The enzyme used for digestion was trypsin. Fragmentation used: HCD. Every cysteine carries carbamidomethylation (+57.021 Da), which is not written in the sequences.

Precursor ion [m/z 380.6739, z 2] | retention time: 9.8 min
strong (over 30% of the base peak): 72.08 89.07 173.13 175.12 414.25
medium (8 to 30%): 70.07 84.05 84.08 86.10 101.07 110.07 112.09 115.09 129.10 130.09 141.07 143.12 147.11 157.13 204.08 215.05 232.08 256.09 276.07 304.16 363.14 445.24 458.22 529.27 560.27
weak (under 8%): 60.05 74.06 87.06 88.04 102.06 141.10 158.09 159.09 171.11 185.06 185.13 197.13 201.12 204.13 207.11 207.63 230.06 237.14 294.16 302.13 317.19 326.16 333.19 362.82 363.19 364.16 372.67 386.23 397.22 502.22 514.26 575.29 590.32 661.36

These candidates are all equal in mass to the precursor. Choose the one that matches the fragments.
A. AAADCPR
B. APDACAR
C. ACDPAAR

Candidate C.

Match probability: 0.90
Fragment assignments: 175.12 = y1; 317.19 = y3; 414.25 = y4; 207.63 = y4^2; 529.27 = y5; 232.08 = b2; 158.09 = y1-17; 397.22 = y4-17; 204.08 = a2; 70.07 = imm. P; 88.04 = imm. D; 112.09 = imm. R-17